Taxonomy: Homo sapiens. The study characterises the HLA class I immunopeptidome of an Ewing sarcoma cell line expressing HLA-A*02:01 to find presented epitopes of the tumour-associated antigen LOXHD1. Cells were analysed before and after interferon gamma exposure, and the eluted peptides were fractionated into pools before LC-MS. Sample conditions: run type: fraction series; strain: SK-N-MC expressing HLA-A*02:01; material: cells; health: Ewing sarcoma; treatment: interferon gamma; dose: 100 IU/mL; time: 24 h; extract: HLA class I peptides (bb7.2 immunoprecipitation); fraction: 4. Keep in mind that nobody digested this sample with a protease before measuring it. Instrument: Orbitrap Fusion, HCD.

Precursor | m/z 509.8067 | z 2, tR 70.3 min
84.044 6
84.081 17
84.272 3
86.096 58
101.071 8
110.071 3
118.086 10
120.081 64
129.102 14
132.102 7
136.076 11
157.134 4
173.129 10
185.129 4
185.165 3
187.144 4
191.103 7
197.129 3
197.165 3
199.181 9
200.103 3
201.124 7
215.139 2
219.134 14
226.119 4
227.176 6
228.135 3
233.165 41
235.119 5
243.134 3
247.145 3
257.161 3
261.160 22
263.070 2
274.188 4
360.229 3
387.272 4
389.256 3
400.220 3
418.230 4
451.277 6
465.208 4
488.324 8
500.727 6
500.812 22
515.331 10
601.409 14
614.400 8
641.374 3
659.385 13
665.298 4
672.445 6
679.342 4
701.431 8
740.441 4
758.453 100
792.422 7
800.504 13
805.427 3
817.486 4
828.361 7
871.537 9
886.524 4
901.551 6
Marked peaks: y1 +V at 118.086 | y2 +R at 274.188 | y3 +I at 387.272 | y4 +Q at 515.331 | y5 +V at 614.400 | y6 +S at 701.431 | y7 +G at 758.453 | y8 +L at 871.537 | b2 +FL at 261.160 | y2-NH3 at 257.161 | y7-H2O at 740.441 | a2 at 233.165 | int VQ at 228.135 | imm(Q-NH3) at 84.044 | imm(L/I) at 86.096 | imm(Q) at 101.071 | imm(F) at 120.081
Match: FLGSVQIRV (0.99)
Mods: none
Formula: C47H79N13O12
Calculated monoisotopic mass: 1017.5971 Da
Mass error: +1.7 ppm
Bonds covered: 8 of 8
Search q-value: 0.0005
Taxon: Homo sapiens
Precursor neutral mass: 1017.599 Da